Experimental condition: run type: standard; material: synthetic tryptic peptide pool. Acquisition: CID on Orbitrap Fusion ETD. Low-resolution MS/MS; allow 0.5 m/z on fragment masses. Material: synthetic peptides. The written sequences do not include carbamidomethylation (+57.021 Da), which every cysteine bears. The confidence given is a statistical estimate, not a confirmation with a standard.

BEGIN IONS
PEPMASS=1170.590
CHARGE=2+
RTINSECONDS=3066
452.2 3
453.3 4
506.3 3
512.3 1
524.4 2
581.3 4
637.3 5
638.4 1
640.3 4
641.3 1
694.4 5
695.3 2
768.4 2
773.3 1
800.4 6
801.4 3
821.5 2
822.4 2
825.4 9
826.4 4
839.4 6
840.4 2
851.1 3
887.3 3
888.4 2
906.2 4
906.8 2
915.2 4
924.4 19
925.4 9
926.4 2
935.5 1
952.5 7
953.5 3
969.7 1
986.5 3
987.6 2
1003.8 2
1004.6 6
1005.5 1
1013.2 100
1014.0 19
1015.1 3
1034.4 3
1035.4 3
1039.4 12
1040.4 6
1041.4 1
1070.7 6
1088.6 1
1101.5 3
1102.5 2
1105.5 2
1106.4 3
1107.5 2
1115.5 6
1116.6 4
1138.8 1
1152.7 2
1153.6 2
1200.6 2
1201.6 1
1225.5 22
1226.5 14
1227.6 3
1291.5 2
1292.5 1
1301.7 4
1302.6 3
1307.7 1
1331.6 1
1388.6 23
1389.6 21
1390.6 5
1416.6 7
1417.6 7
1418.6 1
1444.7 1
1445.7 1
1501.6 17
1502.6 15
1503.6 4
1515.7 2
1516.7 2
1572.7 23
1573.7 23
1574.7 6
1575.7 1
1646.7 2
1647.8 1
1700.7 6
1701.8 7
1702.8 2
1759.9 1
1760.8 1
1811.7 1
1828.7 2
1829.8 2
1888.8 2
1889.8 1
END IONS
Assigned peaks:
ion	m/z
y3 +NYR	452.2
y4 +E	581.3
y5 +L	694.4
y6 +M	825.4
y7 +V	924.4
y8 +D	1039.4
y9 +W	1225.5
y10 +Y	1388.6
y11 +L	1501.6
y12 +A	1572.7
y13 +K	1700.7
y16^2 +PVQ	1013.2
b6	640.3
b8 +KA	839.4
b9 +L	952.5
b10 +Y	1115.5
b11 +W	1301.7
b12 +D	1416.6
b13 +V	1515.7
b14 +M	1646.7
b15 +L	1759.9
b16 +E	1888.8
b6+i	641.3
y5+i	695.3
y6+i	826.4
b8+i	840.4
y7+i	925.4
b9+i	953.5
y8+i	1040.4
b10+i	1116.6
y9+i	1226.5
b11+i	1302.6
y10+i	1389.6
b12+i	1417.6
y11+i	1502.6
b13+i	1516.7
y12+i	1573.7
b14+i	1647.8
y13+i	1701.8
b15+i	1760.8
b16+i	1889.8
Proposed sequence: SLDPVQKALYWDVMLENYR
Est. probability: 99%
Alternatives: none close
Modified residues: none | Molecular formula: C107H162N26O31S | Calculated monoisotopic mass: 2339.1620 Da | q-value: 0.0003 | Order taken from the database: S1-D3, P4-Q6, N17-R19